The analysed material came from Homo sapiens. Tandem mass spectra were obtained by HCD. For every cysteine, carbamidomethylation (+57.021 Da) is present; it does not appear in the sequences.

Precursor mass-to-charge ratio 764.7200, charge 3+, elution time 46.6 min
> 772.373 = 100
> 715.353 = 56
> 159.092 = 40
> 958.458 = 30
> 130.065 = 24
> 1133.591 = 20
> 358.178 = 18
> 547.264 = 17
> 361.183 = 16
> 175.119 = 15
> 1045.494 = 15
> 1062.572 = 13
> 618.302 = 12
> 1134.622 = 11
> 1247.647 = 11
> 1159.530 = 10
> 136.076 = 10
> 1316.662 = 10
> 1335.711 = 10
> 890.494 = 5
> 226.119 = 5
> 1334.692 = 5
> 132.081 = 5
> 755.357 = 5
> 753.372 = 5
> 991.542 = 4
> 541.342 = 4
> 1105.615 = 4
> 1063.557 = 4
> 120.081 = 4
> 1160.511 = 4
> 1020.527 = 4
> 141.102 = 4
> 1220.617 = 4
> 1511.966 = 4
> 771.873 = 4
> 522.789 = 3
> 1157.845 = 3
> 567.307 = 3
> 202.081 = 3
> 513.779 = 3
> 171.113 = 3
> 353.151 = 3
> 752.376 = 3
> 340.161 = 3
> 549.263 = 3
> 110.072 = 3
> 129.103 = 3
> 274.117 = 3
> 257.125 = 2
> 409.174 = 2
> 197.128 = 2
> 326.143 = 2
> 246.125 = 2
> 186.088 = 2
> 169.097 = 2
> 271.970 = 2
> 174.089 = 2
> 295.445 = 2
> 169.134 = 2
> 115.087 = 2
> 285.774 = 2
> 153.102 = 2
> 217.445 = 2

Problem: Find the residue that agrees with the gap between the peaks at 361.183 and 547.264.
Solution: Gap: 186.081 | Match: tryptophan (W) | Residue mass: 186.079

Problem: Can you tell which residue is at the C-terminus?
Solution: Arginine (R).

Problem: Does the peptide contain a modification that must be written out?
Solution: Yes - acetylation on the N-terminus.

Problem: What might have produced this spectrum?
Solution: (ac)-RTLKYWTAANSWGPAWGER [good]

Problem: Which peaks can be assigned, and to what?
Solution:
| m/z | ion |
|---|---|
| 175.12 | y1+ |
| 361.18 | y3+ |
| 547.26 | y4+ |
| 618.30 | y5+ |
| 715.35 | y6+ |
| 358.18 | y6++ |
| 772.37 | y7+ |
| 958.46 | y8+ |
| 1045.49 | y9+ |
| 1159.53 | y10+ |
| 541.34 | b4+ |
| 890.49 | b6+ |
| 991.54 | b7+ |
| 1062.57 | b8+ |
| 1133.59 | b9+ |
| 567.31 | b9++ |
| 1247.65 | b10+ |
| 1334.69 | b11+ |
| 755.36 | y7-NH3+ |
| 522.79 | b8-H2O++ |
| 1316.66 | b11-H2O+ |
| 752.38 | b12-NH3++ |
| 1105.62 | a9+ |
| 141.10 | PA-CO internal |
| 169.10 | PA internal |
| 174.09 | NS-CO internal |
| 186.09 | AN internal |
| 202.08 | NS internal |
| 226.12 | GPA internal |
| 246.13 | SW-CO internal |
| 257.13 | AAN internal |
| 274.12 | SW internal |
| 136.08 | Y immonium |
| 159.09 | W immonium |

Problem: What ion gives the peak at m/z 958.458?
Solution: It is y8+ at m/z 958.458: the last 8 residues (WGPAWGER), charge 1+.

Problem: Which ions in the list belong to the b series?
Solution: b4, b6, b7, b8, b9, b10 and b11.

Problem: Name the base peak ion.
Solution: Ion y7+ is the peak at m/z 772.373: the last 7 residues (GPAWGER), charge 1+.

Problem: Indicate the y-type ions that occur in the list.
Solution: y1, y3, y4, y5, y6, y7, y8, y9 and y10.